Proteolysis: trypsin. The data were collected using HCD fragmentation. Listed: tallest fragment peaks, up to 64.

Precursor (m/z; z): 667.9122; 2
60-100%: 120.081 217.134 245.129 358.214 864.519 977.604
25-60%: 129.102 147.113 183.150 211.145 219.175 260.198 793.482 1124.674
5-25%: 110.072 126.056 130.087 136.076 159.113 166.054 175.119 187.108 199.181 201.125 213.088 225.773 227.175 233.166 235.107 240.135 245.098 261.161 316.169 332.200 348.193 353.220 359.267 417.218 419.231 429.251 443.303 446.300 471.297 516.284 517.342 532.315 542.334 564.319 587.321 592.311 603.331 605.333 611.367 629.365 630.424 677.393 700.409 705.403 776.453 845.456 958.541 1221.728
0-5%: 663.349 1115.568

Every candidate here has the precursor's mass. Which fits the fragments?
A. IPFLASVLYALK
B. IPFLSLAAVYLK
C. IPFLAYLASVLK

C

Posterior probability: 90%
Ion assignments: 120.081 imm(F), 129.102 y1-H2O+, 130.087 y1-NH3+, 136.076 imm(Y), 147.113 y1+, 159.113 internal-SV-CO, 183.150 a2+, 187.108 internal-SV, 211.145 b2+, 217.134 internal-PF-CO, 233.166 internal-FL-CO, 235.107 internal-AY, 245.129 internal-PF, 260.198 y2+, 261.161 internal-FL, 332.200 internal-FLA, 348.193 internal-LAY, 358.214 b3+, 359.267 y3+, 419.231 internal-AYLA, 429.251 internal-PFLA, 443.303 a4+, 446.300 y4+, 471.297 b4+, 517.342 y5+, 542.334 b5+, 592.311 internal-PFLAY, 611.367 y11++, 630.424 y6+, 705.403 b6+, 776.453 y7-NH3+, 793.482 y7+, 864.519 y8+, 958.541 b9-H2O+, 977.604 y9+, 1124.674 y10+, 1221.728 y11+